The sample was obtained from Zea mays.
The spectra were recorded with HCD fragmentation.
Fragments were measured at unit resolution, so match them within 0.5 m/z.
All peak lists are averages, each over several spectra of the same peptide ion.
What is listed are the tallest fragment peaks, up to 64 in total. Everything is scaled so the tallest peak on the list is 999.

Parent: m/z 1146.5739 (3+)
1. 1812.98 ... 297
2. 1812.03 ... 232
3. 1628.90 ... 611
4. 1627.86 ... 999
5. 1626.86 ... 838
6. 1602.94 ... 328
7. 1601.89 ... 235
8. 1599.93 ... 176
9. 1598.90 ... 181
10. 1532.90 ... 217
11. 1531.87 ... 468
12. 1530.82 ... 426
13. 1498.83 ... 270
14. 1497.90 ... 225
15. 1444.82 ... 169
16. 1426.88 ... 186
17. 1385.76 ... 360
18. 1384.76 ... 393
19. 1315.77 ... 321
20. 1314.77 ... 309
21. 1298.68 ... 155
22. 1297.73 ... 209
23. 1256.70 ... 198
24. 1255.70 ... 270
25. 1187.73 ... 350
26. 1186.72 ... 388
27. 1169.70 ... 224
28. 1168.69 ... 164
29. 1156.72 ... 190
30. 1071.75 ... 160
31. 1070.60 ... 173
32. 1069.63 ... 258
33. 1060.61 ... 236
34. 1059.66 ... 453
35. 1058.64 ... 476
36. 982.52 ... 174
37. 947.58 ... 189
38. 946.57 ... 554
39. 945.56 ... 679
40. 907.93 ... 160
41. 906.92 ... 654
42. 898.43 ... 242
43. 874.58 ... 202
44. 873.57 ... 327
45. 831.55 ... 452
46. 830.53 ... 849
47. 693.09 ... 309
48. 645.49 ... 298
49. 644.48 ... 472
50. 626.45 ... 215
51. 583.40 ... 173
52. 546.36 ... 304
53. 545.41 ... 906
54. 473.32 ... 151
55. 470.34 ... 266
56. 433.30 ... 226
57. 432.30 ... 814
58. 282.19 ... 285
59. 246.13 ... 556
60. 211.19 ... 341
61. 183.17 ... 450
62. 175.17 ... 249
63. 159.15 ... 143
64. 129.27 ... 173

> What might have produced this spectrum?
VTEEEERPVSVELEPIASEQQLDWVLGEAR (confidence 0.99)

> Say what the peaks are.
ion	m/z
y1	175.17
y2	246.13
y4	432.30
y5	545.41
y6	644.48
y7	830.53
y8	945.56
y8++	473.32
y9	1058.64
y10	1186.72
y11	1314.77
y13	1530.82
y14	1601.89
y16	1812.03
y16++	906.92
b7	873.57
b9	1069.63
b10	1156.72
b11	1255.70
b12	1384.76
b12++	693.09
b13	1497.90
b14	1626.86
y6-H2O	626.45
y10-H2O	1168.69
y10-NH3	1169.70
y11-NH3	1297.73
b2-H2O	183.17
a14	1598.90
imm(W)	159.15
y4 iso1	433.30
y5 iso1	546.36
y7 iso1	831.55
b7 iso1	874.58
b9 iso1	1070.60
y10 iso1	1187.73
b11 iso1	1256.70
y11-NH3 iso1	1298.68
y11 iso1	1315.77
b12 iso1	1385.76
b14 iso1	1627.86
y16 iso1	1812.98

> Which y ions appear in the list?
y1, y2, y4, y5, y6, y7, y8, y9, y10, y11, y13, y14 and y16.